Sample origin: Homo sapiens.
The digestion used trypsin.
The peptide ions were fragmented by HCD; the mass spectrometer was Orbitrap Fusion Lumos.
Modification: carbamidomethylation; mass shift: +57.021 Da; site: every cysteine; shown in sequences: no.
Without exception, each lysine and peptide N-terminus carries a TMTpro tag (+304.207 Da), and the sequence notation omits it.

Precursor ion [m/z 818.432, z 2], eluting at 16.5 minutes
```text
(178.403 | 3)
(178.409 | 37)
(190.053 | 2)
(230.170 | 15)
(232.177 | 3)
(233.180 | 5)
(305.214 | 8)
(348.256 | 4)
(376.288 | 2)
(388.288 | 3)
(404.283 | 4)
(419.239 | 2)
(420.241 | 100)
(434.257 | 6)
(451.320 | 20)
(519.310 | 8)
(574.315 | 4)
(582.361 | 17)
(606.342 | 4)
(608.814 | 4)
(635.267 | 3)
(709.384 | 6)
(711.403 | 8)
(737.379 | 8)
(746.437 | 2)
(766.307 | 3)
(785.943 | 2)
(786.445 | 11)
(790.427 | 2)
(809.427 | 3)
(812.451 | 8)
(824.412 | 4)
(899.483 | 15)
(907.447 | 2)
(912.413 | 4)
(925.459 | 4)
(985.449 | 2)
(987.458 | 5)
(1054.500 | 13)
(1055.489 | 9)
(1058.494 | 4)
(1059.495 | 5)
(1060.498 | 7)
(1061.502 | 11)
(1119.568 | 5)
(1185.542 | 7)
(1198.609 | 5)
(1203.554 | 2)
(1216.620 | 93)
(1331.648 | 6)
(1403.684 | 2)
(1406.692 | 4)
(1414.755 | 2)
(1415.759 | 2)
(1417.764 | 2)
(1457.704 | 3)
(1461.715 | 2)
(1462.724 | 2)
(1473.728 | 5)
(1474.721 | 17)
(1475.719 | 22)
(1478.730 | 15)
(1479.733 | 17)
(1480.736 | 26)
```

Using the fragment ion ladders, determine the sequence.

The precursor appears at m/z 818.432 with charge 2+; its neutral mass is 1634.849 Da.

Take water plus a proton (19.018) as the start and read the y series from the C-terminus:
y1 451.320: +432.302 = K(+304.21)
y2 582.361: +131.041 = M
y3 711.403: +129.042 = E
y4 812.451: +101.048 = T
y5 899.483: +87.032 = S
y7 1119.568: +220.085 = a gap that could be G + Y
y8 1216.620: +97.052 = P
Difference between MH+ and the last y ion: 419.24 = D with the terminal +304.21

Stepping through the b ions from the N-terminus, beginning from a proton (1.007):
b1 420.241: +419.234 = D with the terminal +304.21
b3 574.315: +154.074 = a gap that could be G + P
b4 737.379: +163.064 = Y
b5 824.412: +87.033 = S
b6 925.459: +101.047 = T
b7 1054.500: +129.041 = E
b8 1185.542: +131.042 = M
Spacing between the final b ion and MH+ minus water: 432.30 = K(+304.21)

b 574.315 plus y 1119.568 differs from the neutral mass plus two protons by 57.02 = G

Match = DPGYSTEMK, mass (calc.) = 1634.847 Da.

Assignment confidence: 99%
Labelled peaks: 305.214 -> intact tag, 420.241 -> b1, 451.320 -> y1, 574.315 -> b3, 582.361 -> y2, 608.814 -> y8 2+, 635.267 -> int PGYSTE, 709.384 -> a4, 711.403 -> y3, 737.379 -> b4, 809.427 -> parent-H2O 2+, 812.451 -> y4, 824.412 -> b5, 899.483 -> y5, 907.447 -> b6-H2O, 925.459 -> b6, 1054.500 -> b7, 1119.568 -> y7, 1185.542 -> b8, 1198.609 -> y8-H2O, 1216.620 -> y8